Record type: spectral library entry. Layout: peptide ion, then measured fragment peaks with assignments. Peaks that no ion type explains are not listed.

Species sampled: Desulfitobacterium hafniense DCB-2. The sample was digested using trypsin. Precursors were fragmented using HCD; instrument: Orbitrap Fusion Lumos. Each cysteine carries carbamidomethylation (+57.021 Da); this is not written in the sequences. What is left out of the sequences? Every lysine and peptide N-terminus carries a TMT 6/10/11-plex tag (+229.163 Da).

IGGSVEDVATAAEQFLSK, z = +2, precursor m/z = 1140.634
  Mz 230.171 Int 999 [intact tag]
  Mz 887.469 Int 772 [b7]
  Mz 463.309 Int 328 [y2]
  Mz 315.260 Int 240 [a1]
  Mz 343.255 Int 238 [b1]
  Mz 376.277 Int 224 [y1]
  Mz 544.331 Int 222 [b4]
  Mz 986.538 Int 216 [b8]
  Mz 1057.575 Int 194 [b9]
  Mz 576.393 Int 153 [y3]
  Mz 723.462 Int 151 [y4]
  Mz 772.442 Int 147 [b6]
  Mz 615.404 Int 128 [a5]
  Mz 516.336 Int 122 [a4]
  Mz 643.399 Int 121 [b5]
  Mz 457.299 Int 111 [b3]
  Mz 1158.623 Int 102 [b10]
  Mz 851.521 Int 98 [y5]
  Mz 1052.604 Int 93 [y7 iso1]
  Mz 400.277 Int 91 [b2]
  Mz 1051.601 Int 88 [y7]
  Mz 1295.726 Int 82 [y10 iso1]
  Mz 1123.640 Int 77 [y8 iso1]
  Mz 1224.689 Int 74 [y9 iso1]
  Mz 1229.658 Int 69 [b11]
  Mz 980.563 Int 67 [y6]
  Mz 1122.637 Int 66 [y8]
  Mz 1294.722 Int 63 [y10]
  Mz 1301.699 Int 62 [b12 iso1]
  Mz 1223.685 Int 61 [y9]
  Mz 1212.653 Int 61 [b11-H2O iso1]
  Mz 1300.698 Int 54 [b12]
  Mz 1132.128 Int 54 [precursor-NH3 2+]
  Mz 1211.649 Int 52 [b11-H2O]
  Mz 834.499 Int 49 [y5-NH3]
  Mz 1429.740 Int 47 [b13]
  Mz 1558.799 Int 44 [b14 iso1]
  Mz 744.447 Int 41 [a6]
  Mz 1393.788 Int 40 [y11]
  Mz 329.147 Int 39 [AEQ internal]
  Mz 958.543 Int 38 [a8]
  Mz 245.077 Int 29 [ED internal]
  Mz 869.460 Int 28 [b7-H2O]
  Mz 120.081 Int 28 [Imm-F]
  Mz 526.321 Int 26 [b4-H2O]
  Mz 1557.798 Int 24 [b14]
  Mz 429.303 Int 24 [a3]
  Mz 1029.580 Int 24 [a9]
  Mz 1637.858 Int 23 [y13]
  Mz 173.092 Int 22 [AT internal]
  Mz 962.553 Int 21 [y6-H2O]
  Mz 344.146 Int 21 [VED internal]
  Mz 201.087 Int 20 [AE internal]
  Mz 1130.629 Int 20 [a10]
  Mz 625.388 Int 19 [b5-H2O]
  Mz 240.098 Int 19 [EQ-H2O internal]
  Mz 258.109 Int 18 [EQ internal]
  Mz 272.125 Int 18 [AAE internal]
  Mz 373.172 Int 17 [GSVE internal]
ID confidence: confident

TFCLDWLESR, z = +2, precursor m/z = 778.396
  Mz 866.431 Int 999 [b5]
  Mz 690.359 Int 783 [y5]
  Mz 230.171 Int 758 [intact tag]
  Mz 262.152 Int 412 [y2]
  Mz 159.092 Int 286 [Imm-W]
  Mz 175.119 Int 262 [y1]
  Mz 1052.509 Int 207 [b6]
  Mz 638.319 Int 171 [b3]
  Mz 331.219 Int 169 [b1]
  Mz 1225.571 Int 162 [y9]
  Mz 120.081 Int 142 [Imm-F]
  Mz 245.125 Int 117 [y2-NH3]
  Mz 478.288 Int 117 [b2]
  Mz 610.325 Int 104 [a3]
  Mz 158.093 Int 101 [y1-NH3]
  Mz 1024.516 Int 95 [a6]
  Mz 303.224 Int 93 [a1]
  Mz 391.194 Int 87 [y3]
  Mz 302.115 Int 79 [DW internal]
  Mz 805.386 Int 77 [y6]
  Mz 751.400 Int 69 [b4]
  Mz 308.107 Int 68 [FC internal]
  Mz 102.055 Int 67 [Imm-E]
  Mz 1078.503 Int 66 [y8]
  Mz 389.150 Int 66 [CLD internal]
  Mz 415.200 Int 62 [LDW internal]
  Mz 918.473 Int 60 [y7]
  Mz 672.349 Int 59 [y5-H2O]
  Mz 723.410 Int 54 [a4]
  Mz 536.219 Int 51 [FCLD internal]
  Mz 769.391 Int 47 [precursor-H2O 2+]
  Mz 450.293 Int 47 [a2]
  Mz 1165.588 Int 42 [b7]
  Mz 788.357 Int 42 [y6-NH3]
  Mz 244.141 Int 39 [y2-H2O]
  Mz 504.280 Int 37 [y4]
ID confidence: confident